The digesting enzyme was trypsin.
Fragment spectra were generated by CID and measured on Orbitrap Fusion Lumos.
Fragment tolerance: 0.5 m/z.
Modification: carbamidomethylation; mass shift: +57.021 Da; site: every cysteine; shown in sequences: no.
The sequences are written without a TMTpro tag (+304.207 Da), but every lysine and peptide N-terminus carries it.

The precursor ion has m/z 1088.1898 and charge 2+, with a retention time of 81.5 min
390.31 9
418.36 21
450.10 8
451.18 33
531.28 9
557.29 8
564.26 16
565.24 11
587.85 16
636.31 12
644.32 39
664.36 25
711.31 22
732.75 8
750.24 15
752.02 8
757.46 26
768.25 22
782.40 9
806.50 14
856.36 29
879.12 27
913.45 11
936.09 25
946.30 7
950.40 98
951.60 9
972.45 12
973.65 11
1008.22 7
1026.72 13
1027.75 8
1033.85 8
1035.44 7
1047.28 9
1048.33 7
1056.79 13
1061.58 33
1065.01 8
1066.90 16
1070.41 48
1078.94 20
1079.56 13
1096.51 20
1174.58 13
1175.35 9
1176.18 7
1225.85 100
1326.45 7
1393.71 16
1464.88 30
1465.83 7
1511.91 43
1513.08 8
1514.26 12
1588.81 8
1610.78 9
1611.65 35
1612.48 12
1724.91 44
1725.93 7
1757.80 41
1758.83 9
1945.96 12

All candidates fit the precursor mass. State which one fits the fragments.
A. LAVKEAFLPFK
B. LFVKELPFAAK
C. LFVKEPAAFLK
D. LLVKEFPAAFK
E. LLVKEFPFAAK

Candidate C, LFVKEPAAFLK. b and y ions matched: 6 for A, 14 for B, 21 for C, 7 for D and 7 for E.

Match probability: 99%
Ions assigned: a1 = 390.31; b1 = 418.36; y1 = 451.18; y7-H2O^2 = 531.28; y2 = 564.26; a3 = 636.31; b3 = 664.36; y3 = 711.31; y4 = 782.40; b9^2 or y9^2 = 806.50; y6 = 950.40; y6 iso1 = 951.60; prec-H2O^2 = 1078.94; b4 = 1096.51; b5 = 1225.85; b7 = 1393.71; b8 = 1464.88; b8 iso1 = 1465.83; y8 = 1511.91; y8 iso1 = 1513.08; y9 = 1610.78; b9 = 1611.65; b9 iso1 = 1612.48; b10 = 1724.91; b10 iso1 = 1725.93; y10 = 1757.80; y10 iso1 = 1758.83